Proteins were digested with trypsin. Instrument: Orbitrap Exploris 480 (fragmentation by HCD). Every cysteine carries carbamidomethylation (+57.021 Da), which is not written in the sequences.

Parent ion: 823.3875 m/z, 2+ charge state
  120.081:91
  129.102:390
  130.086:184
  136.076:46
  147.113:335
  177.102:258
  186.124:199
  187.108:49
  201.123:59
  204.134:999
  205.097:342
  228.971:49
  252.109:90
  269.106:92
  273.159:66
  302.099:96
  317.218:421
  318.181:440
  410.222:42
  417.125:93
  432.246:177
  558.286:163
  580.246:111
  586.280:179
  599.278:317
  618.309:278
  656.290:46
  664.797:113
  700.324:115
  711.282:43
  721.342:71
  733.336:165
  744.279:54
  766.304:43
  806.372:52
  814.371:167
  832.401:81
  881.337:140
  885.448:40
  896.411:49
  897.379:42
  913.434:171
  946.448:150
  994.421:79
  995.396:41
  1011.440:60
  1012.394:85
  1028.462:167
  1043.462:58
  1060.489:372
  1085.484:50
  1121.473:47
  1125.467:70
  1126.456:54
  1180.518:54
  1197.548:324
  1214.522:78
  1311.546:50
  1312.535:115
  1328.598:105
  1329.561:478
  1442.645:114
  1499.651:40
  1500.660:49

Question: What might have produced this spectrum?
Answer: GFLMHNNVDGEDIGK (very strong)

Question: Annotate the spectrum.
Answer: 204.13 (y2); 1329.56 (b12); 318.18 (b3); 317.22 (y3); 129.10 (y1-H2O); 1060.49 (y10); 205.10 (b2); 147.11 (y1); 1197.55 (y11); 599.28 (y11++); 618.31 (y6); 177.10 (a2); 186.12 (y2-H2O); 130.09 (y1-NH3); 586.28 (b5); 432.25 (y4); 913.43 (b8); 1028.46 (b9); 814.37 (b7); 733.34 (y7); 558.29 (a5); 946.45 (y9); 700.32 (b6); 1312.54 (b12-NH3); 1442.65 (b13); 664.80 (y12++); 1328.60 (y12); 302.10 (DGE internal); 417.13 (DGED internal); 269.11 (MH internal); 120.08 (imm(F)); 252.11 (HN internal); 832.40 (y8); 1214.52 (b11); 721.34 (y13++); 1011.44 (b9-NH3); 1043.46 (y10-NH3); 1180.52 (y11-NH3); 1085.48 (b10); 1311.55 (b12-H2O); 896.41 (b8-NH3); 1500.66 (b14 iso1); 187.11 (y2-NH3); 656.29 (y12-NH3++); 1499.65 (b14)

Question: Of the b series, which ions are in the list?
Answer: b2, b3, b5, b6, b7, b8, b9, b10, b11, b12, b13 and b14.